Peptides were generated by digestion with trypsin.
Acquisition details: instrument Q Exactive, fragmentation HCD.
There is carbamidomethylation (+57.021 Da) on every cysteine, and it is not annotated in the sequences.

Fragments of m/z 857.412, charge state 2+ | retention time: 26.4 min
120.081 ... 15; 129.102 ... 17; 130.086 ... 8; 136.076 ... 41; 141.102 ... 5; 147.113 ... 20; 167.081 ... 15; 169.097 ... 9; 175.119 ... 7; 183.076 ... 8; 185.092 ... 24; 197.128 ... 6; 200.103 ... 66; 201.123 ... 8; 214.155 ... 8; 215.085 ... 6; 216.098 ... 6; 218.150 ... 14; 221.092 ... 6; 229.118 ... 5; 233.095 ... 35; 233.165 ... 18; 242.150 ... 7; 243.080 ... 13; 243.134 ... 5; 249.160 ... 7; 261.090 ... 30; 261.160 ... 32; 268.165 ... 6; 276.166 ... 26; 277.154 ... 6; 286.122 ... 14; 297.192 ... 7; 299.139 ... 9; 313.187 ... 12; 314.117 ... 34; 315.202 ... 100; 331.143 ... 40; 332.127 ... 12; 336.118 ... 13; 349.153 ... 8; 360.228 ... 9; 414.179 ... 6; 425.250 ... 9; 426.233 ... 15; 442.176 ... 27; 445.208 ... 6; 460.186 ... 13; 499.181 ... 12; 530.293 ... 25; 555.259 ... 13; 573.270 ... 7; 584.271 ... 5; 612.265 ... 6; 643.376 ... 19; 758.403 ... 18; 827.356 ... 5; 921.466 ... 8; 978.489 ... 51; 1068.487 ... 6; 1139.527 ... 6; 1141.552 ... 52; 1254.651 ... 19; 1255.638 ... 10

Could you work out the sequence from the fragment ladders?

Neutral mass 1712.809 Da (precursor m/z 857.412, 2+).

y ladder from the C-terminus, baseline water + proton = 19.018:
y1 147.113: +128.095 = K
y2 218.150: +71.037 = A
y3 315.202: +97.052 = P
y5 530.293: +215.091 = a gap, perhaps N + T, or Q + S
y6 643.376: +113.083 = L/I
y7 758.403: +115.027 = D
y8 921.466: +163.063 = Y
y9 978.489: +57.023 = G
y10 1141.552: +163.063 = Y
From the last y ion to the intact peptide (MH+): 572.26 = a gap of unknown composition

b-ion ladder, read starting at the N-terminus, from a single proton (1.007):
b2 261.090: +260.083 = a gap, perhaps E + M
b3 332.127: +71.037 = A
b4 460.186: +128.059 = Q
b5 573.270: +113.084 = L/I

From these steps alone: <gap 260.083>AQLYGYDL<gap 215.091>PAK. Each L may be isoleucine.

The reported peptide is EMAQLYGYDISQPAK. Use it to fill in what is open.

260.083: EM, 260.083 by calculation
215.091: SQ, 215.091 by calculation
Total: 1712.808 Da calculated, 1712.809 Da from the precursor.

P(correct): 99%
Identified fragments: 147.11 [y1] | 218.15 [y2] | 315.20 [y3] | 530.29 [y5] | 643.38 [y6] | 758.40 [y7] | 921.47 [y8] | 978.49 [y9] | 1141.55 [y10] | 261.09 [b2] | 332.13 [b3] | 460.19 [b4] | 573.27 [b5] | 129.10 [y1-H2O] | 130.09 [y1-NH3] | 201.12 [y2-NH3] | 297.19 [y3-H2O] | 425.25 [y4-H2O] | 426.23 [y4-NH3] | 243.08 [b2-H2O] | 314.12 [b3-H2O] | 442.18 [b4-H2O] | 555.26 [b5-H2O] | 233.10 [a2] | 141.10 [int(PA-CO)] | 169.10 [int(PA)] | 200.10 [int(AQ)] | 214.16 [int(QL-CO)] | 216.10 [int(SQ)] | 221.09 [int(YG)] | 229.12 [int(DI)] | 242.15 [int(QL)] | 249.16 [int(LY-CO)] | 277.15 [int(LY)] | 313.19 [int(AQL)] | 331.14 [int(MAQ)] | 336.12 [int(GYD)] | 499.18 [int(YGYD)] | 136.08 [imm(Y)]